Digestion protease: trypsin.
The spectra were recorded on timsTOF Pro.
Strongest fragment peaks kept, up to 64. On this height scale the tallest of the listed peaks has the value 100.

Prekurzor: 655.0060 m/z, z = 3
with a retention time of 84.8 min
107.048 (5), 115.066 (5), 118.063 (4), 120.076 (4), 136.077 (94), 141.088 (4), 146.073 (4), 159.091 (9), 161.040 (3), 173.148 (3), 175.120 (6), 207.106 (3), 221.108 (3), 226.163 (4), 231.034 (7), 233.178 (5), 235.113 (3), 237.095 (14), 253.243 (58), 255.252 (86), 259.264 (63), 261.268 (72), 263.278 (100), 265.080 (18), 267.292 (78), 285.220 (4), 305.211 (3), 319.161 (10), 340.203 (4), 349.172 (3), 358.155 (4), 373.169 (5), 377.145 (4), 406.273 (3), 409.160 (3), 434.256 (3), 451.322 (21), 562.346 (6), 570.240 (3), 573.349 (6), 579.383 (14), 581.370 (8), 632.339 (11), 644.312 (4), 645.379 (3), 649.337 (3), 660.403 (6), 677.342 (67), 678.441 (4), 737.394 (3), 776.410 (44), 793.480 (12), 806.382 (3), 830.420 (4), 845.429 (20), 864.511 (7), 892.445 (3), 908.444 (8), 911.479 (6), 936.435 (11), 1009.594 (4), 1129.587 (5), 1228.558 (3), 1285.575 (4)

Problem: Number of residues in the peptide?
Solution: Number of residues: 12.

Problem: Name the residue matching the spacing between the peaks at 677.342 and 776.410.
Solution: The residue mass of valine (V) is 99.068, which matches the gap of 99.068.

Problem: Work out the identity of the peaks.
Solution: 451.322 (y1 +K[+304.2071]), 226.163 (y1^2+), 579.383 (y2 +Q), 678.441 (y3 +V), 793.480 (y4 +D), 864.511 (y5 +A), 434.256 (b1 +[+304.2071]-E), 677.342 (b4 +AGD), 776.410 (b5 +V), 936.435 (b6 +C[+57.0215]), 1285.575 (b9 +YAD), 562.346 (y2-17), 908.444 (a6), 649.337 (parent-17^3+), 136.077 (imm Y)

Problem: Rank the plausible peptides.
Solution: [+304.2071]-EAGDVC[+57.0215]YADVQK[+304.2071]
Conf.: very strong, 99%